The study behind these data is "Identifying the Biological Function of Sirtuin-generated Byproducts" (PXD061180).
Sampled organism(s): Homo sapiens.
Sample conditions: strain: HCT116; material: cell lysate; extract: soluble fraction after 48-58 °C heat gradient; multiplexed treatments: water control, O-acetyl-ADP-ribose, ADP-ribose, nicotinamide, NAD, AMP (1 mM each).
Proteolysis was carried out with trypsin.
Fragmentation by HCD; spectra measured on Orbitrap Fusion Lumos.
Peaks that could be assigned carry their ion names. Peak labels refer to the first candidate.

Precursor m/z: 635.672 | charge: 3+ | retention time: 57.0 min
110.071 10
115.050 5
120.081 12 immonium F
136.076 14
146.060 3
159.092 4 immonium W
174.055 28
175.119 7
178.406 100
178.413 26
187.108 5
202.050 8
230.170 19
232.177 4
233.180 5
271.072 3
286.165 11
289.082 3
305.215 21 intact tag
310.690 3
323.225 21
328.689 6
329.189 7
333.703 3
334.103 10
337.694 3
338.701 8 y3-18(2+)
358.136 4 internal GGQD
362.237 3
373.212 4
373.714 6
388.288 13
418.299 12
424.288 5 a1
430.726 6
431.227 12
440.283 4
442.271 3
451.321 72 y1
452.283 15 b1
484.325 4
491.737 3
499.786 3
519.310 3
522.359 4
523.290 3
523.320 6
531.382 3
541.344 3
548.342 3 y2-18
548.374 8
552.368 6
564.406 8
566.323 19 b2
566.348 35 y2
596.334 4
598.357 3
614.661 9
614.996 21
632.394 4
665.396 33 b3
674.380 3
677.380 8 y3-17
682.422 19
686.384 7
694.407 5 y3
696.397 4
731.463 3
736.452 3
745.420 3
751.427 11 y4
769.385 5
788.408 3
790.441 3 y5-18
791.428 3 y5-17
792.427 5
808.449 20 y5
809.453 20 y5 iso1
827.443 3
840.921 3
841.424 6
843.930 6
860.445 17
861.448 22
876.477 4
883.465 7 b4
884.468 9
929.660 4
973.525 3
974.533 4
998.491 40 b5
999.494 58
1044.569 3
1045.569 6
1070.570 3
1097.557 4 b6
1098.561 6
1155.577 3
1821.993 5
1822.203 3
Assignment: (+304.21)-FNVW(+31.99)DVGGQDK(+304.21) (prob. 90%)
Modified residues: a TMTpro tag on the N-terminus, dioxidation on W4 and a TMTpro tag on K11 | Molecular formula: C73[13C]14H131N17[15N]4O26 | Bond coverage: 10 of 10 | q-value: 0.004 | Source protein: ADP-ribosylation factor 6 (ARF6, P62330) | Organism: Homo sapiens | Neutral mass: 1903.994 Da | Order not fixed by the main ion series: none